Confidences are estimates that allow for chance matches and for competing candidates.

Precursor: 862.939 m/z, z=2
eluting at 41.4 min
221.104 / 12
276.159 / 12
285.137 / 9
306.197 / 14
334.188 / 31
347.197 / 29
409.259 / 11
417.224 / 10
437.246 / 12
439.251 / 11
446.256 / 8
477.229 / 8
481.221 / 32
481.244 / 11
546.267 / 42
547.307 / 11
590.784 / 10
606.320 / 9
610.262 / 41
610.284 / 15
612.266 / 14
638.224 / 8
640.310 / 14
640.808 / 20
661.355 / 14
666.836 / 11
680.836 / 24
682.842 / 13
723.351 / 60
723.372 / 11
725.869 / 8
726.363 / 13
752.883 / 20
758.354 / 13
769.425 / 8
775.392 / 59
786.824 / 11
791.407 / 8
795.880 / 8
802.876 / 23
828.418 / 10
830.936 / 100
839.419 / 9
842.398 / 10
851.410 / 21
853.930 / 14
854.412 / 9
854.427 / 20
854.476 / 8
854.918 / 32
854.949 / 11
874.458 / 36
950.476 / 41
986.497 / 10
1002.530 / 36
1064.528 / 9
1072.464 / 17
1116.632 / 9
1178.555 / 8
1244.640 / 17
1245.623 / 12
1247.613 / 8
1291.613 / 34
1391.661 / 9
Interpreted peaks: {"y2": 276.159, "y3": 347.197, "y4": 446.256, "b4": 481.221, "y5": 547.307, "b5": 610.262, "b12 2+": 640.310, "b12 2+ 13C": 640.808, "y7": 661.355, "b13-H2O 2+": 680.836, "b6": 723.351, "y8-NH3": 758.354, "y8": 775.392, "b7": 851.410, "p-H2O 2+": 853.930, "p-NH3 2+": 854.427, "y9": 874.458, "b8": 950.476, "y10": 1002.530, "b9": 1064.528, "b11": 1178.555, "y12": 1244.640}
Candidate sequences:
1. (fo)-AHLMEIQVNGGTVAEK: probable, 85%
2. anything else: unlikely, 15%
Modifications: formylation on the N-terminus; Formula: C73H121N21O25S; Theoretical neutral mass: 1723.8563 Da; Share of listed intensity explained: 45%; Bonds covered: 10 of 15; Protein match: Large ribosomal subunit protein uL3 (RPL3, P39023); Protein's organism: Homo sapiens; Precursor neutral mass: 1723.863 Da

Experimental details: The sample originates from Homo sapiens. Sample conditions: material: cerebral cortex; clinical group: chronic traumatic encephalopathy; extract: sarkosyl-insoluble fraction. Protein cleavage by trypsin. Data acquired on timsTOF Pro.